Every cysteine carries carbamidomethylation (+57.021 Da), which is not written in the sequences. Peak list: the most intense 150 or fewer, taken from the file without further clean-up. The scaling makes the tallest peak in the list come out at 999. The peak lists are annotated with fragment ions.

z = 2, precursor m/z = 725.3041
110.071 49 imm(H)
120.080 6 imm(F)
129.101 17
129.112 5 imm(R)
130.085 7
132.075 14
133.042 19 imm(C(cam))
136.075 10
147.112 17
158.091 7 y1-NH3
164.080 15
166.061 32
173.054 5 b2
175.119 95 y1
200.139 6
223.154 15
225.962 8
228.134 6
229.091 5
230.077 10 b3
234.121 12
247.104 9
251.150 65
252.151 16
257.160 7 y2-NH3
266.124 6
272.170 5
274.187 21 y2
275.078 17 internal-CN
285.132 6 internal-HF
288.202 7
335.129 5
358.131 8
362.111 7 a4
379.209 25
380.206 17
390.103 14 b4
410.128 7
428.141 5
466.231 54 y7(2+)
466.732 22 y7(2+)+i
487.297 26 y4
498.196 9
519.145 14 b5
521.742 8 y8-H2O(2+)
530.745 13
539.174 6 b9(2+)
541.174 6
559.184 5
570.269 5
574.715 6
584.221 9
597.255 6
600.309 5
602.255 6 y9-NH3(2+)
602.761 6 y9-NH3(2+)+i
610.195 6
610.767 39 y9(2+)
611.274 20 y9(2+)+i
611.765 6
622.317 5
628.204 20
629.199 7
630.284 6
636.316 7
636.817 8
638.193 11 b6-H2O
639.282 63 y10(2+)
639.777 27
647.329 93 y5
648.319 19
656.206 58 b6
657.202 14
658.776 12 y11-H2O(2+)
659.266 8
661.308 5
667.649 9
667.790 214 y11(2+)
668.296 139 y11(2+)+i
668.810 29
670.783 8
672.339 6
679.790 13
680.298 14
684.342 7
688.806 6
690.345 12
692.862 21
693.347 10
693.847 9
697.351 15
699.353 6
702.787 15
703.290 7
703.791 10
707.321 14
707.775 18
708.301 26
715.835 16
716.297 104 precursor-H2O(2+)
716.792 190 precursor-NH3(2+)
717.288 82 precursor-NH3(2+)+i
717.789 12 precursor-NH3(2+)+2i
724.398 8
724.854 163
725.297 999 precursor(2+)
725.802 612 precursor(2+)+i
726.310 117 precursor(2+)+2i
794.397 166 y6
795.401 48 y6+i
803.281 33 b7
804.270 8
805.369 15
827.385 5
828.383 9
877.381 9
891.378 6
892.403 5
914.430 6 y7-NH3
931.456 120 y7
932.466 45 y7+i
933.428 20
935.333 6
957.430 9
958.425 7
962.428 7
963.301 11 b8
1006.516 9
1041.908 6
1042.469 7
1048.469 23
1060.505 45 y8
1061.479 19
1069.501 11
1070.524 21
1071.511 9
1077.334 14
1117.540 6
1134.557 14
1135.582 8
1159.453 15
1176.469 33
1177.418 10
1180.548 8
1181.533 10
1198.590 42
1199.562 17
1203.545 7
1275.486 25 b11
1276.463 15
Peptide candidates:
1) N[+0.9840]GGCEHFCNVVR, probability 0.99
PTMs: deamidation on N1
Calculated mass: 1448.5925 Da
Mass error: +0.8 ppm
Bonds covered: 11 of 11
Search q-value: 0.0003
Observed mass: 1448.594 Da
Order not shown by the fragments: none

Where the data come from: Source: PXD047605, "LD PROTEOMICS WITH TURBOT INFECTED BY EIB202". The sample derives from Scophthalmus maximus. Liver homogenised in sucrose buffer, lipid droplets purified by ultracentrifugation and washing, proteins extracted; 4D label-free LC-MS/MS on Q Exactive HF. Proteins were digested with trypsin. How were the spectra acquired? On Q Exactive HF, using HCD.